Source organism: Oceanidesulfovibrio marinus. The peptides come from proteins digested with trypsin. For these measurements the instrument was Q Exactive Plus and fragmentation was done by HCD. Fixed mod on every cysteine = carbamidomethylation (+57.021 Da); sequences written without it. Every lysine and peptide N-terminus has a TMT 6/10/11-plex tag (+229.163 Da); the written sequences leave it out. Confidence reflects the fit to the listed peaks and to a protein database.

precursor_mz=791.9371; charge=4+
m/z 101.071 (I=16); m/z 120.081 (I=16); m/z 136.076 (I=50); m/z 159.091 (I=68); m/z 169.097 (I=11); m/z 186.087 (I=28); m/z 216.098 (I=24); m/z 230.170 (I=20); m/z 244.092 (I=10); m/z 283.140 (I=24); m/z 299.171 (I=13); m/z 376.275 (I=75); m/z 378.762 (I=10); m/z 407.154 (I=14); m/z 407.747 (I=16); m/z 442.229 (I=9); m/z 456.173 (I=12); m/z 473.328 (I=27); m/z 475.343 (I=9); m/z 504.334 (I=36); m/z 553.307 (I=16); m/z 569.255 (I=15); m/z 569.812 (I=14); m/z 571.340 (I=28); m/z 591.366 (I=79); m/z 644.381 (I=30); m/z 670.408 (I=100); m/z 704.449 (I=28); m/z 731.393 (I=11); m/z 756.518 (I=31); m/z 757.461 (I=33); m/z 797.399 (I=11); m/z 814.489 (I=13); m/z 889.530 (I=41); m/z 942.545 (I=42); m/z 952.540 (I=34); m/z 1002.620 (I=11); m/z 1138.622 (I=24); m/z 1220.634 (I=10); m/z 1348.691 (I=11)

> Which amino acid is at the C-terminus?
Lysine (K).

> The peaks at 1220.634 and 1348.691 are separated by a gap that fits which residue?
A residue mass of 128.059, that of glutamine (Q), matches the observed gap of 128.057.

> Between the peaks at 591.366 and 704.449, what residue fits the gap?
The peaks are 113.083 apart, matching leucine or isoleucine (L/I) with residue mass 113.084.

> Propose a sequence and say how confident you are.
LEATLGQYDQINTSLASQIGQLSQK [confident]

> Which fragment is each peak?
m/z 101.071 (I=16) [immonium Q]; m/z 120.081 (I=16) [unknown]; m/z 136.076 (I=50) [immonium Y]; m/z 159.091 (I=68) [unknown]; m/z 169.097 (I=11) [unknown]; m/z 186.087 (I=28) [GQ internal]; m/z 216.098 (I=24) [NT internal]; m/z 230.170 (I=20) [intact tag]; m/z 244.092 (I=10) [DQ internal]; m/z 283.140 (I=24) [unknown]; m/z 299.171 (I=13) [LGQ internal]; m/z 376.275 (I=75) [y1]; m/z 378.762 (I=10) [unknown]; m/z 407.154 (I=14) [QYD internal]; m/z 407.747 (I=16) [unknown]; m/z 442.229 (I=9) [unknown]; m/z 456.173 (I=12) [unknown]; m/z 473.328 (I=27) [unknown]; m/z 475.343 (I=9) [unknown]; m/z 504.334 (I=36) [y2]; m/z 553.307 (I=16) [unknown]; m/z 569.255 (I=15) [unknown]; m/z 569.812 (I=14) [unknown]; m/z 571.340 (I=28) [unknown]; m/z 591.366 (I=79) [y3]; m/z 644.381 (I=30) [b4]; m/z 670.408 (I=100) [unknown]; m/z 704.449 (I=28) [y4]; m/z 731.393 (I=11) [unknown]; m/z 756.518 (I=31) [unknown]; m/z 757.461 (I=33) [b5]; m/z 797.399 (I=11) [unknown]; m/z 814.489 (I=13) [b6]; m/z 889.530 (I=41) [y6]; m/z 942.545 (I=42) [b7]; m/z 952.540 (I=34) [unknown]; m/z 1002.620 (I=11) [y7]; m/z 1138.622 (I=24) [unknown]; m/z 1220.634 (I=10) [b9]; m/z 1348.691 (I=11) [b10]

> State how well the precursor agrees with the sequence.
With a calculated m/z of 791.9355, the error comes to +2.0 ppm.